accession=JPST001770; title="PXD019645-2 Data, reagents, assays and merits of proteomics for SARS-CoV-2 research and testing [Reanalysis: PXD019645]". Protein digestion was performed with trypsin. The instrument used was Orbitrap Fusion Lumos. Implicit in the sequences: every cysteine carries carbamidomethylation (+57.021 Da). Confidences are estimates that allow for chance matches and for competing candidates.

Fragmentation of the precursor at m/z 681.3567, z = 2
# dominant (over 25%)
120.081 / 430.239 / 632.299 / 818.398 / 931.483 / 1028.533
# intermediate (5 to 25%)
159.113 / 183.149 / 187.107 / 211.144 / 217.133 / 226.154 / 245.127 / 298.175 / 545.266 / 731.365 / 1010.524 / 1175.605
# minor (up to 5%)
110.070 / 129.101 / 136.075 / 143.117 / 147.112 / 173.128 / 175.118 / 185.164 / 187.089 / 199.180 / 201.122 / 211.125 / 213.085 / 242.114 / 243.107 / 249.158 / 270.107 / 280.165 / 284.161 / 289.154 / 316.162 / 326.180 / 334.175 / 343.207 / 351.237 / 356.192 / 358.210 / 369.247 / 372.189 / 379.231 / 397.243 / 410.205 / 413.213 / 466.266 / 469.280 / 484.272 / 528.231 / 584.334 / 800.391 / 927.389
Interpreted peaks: 120.081 is F immonium, 159.113 is a2, 173.128 is LS-CO internal, 175.118 is y1, 183.149 is PL-CO internal, 187.107 is b2, 201.122 is LS internal, 211.144 is PL internal, 217.133 is FP-CO internal, 245.127 is FP internal, 280.165 is PLS-H2O internal, 298.175 is PLS internal, 316.162 is b3-H2O, 326.180 is y3-NH3, 334.175 is b3, 343.207 is y3, 358.210 is FPL internal, 397.243 is PLSV internal, 413.213 is b4-H2O, 430.239 is y4, 484.272 is PLSVS internal, 545.266 is y5, 632.299 is y6, 731.365 is y7, 800.391 is y8-H2O, 818.398 is y8, 931.483 is y9, 1010.524 is y10-H2O, 1028.533 is y10, 1175.605 is y11
Peptide matches:
1) SVFPLSVSDSPAR (prob. 0.99)
PTMs: none | Chemical formula: C60H96N16O20 | Theoretical neutral mass: 1360.6987 Da | Share of listed intensity explained: 89% | Backbone bonds with an ion: 10 of 12 | Neutral mass: 1360.699 Da | Order taken from the database: S1-V2, P11-A12